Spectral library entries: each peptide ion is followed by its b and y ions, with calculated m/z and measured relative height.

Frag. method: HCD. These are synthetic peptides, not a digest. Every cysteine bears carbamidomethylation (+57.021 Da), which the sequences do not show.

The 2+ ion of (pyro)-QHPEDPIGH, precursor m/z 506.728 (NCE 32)
156.077	44% y1
213.098	45% y2
249.098	100% b2
326.182	3% y3
346.151	3% b3
382.682	28% y7^2
423.235	44% y4
475.194	6% b4
538.262	15% y5
590.221	45% b5
667.305	6% y6
687.273	6% b6
764.357	67% y7
800.357	6% b7
857.379	6% b8

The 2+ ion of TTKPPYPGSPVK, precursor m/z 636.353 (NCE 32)
147.113	5% y1
203.103	5% b2
331.198	3% b3
343.234	4% y3
422.732	3% y8^2
428.250	3% b4
471.258	43% y9^2
535.306	11% y10^2
584.340	21% y6
688.366	1% b6
747.404	6% y7
844.456	20% y8
929.473	2% b9
941.509	100% y9
1069.604	4% y10

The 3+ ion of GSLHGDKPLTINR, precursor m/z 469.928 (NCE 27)
145.061	3% b2
175.119	7% y1
289.162	7% y2
348.177	3% b7^2
357.219	55% y6^2
395.204	24% b4
396.704	17% b8^2
402.246	24% y3
421.266	7% y7^2
453.246	31% b9^2
503.294	100% y4
503.769	7% b10^2
507.291	62% y9^2
567.252	14% b6
575.820	79% y10^2
616.378	31% y5
632.362	7% y11^2
695.347	21% b7
713.430	31% y6

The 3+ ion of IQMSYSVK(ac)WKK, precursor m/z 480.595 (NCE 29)
147.113	19% y1
242.150	39% b2
275.208	12% y2
316.200	3% y4^2
365.734	2% y5^2
373.190	3% b3
409.250	10% y6^2
460.222	1% b4
461.287	25% y3
490.782	30% y7^2
534.298	47% y8^2
599.818	100% y9^2
631.393	39% y4
647.337	2% b10^2
663.847	25% y10^2
710.318	1% b6
730.461	19% y5
817.493	46% y6
980.556	22% y7
1067.588	34% y8
1198.629	2% y9

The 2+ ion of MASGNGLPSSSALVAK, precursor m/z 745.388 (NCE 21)
147.113	1% y1
203.085	3% b2
218.150	6% y2
290.117	2% b3
317.218	2% y3
347.138	1% b4
430.302	1% y4
461.181	4% b5
518.203	2% b6
588.372	1% y6
631.287	18% b7
644.349	9% y14^2
675.404	2% y7
679.867	2% y15^2
762.436	2% y8
859.488	100% y9
972.572	4% y10
1029.594	9% y11
1143.637	3% y12
1200.658	2% y13
1272.625	2% b14
1287.690	3% y14

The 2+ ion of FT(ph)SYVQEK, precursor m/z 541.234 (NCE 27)
147.113	13% y1
276.155	13% y2
329.090	17% b2
333.676	2% y5^2
377.193	2% y6^2
404.214	23% y3
503.282	34% y4
579.185	2% b4
666.346	42% y5
753.378	100% y6
934.392	11% y7

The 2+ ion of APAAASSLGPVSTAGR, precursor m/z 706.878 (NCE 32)
169.097	38% b2
175.119	3% y1
232.140	3% y2
240.134	62% b3
303.178	4% y3
311.171	54% b4
382.208	21% b5
404.225	4% y4
469.241	5% b6
491.257	9% y5
556.273	3% b7
590.326	1% y6
669.357	3% b8
671.360	11% y15^2
687.378	40% y7
726.378	4% b9
744.400	100% y8
857.484	38% y9
944.516	47% y10
1031.548	97% y11
1102.585	74% y12
1173.622	39% y13
1244.659	34% y14

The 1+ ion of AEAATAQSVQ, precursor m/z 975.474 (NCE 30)
147.076	49% y1
201.087	38% b2
246.145	39% y2
272.124	100% b3
333.177	14% y3
343.161	64% b4
444.209	70% b5
461.235	51% y4
515.246	82% b6
532.273	31% y5
633.320	6% y6
643.305	35% b7
704.357	4% y7
730.337	32% b8
829.405	7% b9